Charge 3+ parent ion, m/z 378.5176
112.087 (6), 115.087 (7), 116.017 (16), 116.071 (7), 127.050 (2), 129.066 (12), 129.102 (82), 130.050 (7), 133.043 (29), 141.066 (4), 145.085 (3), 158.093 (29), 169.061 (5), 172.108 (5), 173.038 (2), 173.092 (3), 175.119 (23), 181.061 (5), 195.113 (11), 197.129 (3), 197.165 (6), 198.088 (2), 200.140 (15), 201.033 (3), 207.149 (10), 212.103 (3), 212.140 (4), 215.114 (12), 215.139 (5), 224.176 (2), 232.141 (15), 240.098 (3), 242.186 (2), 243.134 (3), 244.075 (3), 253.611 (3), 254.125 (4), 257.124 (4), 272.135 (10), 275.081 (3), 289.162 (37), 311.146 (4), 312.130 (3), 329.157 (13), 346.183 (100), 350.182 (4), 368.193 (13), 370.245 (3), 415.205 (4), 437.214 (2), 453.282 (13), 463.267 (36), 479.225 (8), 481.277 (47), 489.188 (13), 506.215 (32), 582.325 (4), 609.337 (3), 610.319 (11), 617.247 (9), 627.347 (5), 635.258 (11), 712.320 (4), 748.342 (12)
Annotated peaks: 175.119 = y1, 232.141 = y2, 289.162 = y3, 145.085 = y3^2+, 346.183 = y4, 506.215 = y5, 253.611 = y5^2+, 635.258 = y6, 748.342 = y7, 158.093 = y1-NH3, 215.114 = y2-NH3, 272.135 = y3-NH3, 329.157 = y4-NH3, 489.188 = y5-NH3, 617.247 = y6-H2O, 169.061 = b2-H2O, 240.098 = b3-H2O, 368.193 = b4-H2O, 481.277 = b5-H2O, 610.319 = b6-H2O, 129.066 = int(GA), 200.140 = int(AK), 215.139 = int(LE-CO), 242.186 = int(KL), 243.134 = int(LE), 275.081 = int(C(cam)GG), 370.245 = int(GAKL), 112.087 = Imm-R-NH3, 133.043 = Imm-C(cam)
Plausible peptides: {"EGAKLEC(cam)GGGR": "secure"}
Modified residues: carbamidomethylation on C7
Molecular formula: C44H76N16O17S
Theoretical neutral mass: 1132.5295 Da
Precursor mass error: +1.3 ppm
Cleavages seen: 7 of 10
Order not shown by the fragments: E1-K4

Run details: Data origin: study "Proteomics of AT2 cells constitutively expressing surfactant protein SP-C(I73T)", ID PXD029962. Sample source (organism): Mus musculus. Conditions of this sample: strain: C57BL/6J; material: isolated lung alveolar type 2 cells; genotype: wild type (WT/CreERT). Proteins were proteolysed with trypsin. MS instrument: Q Exactive HF | fragmentation: HCD.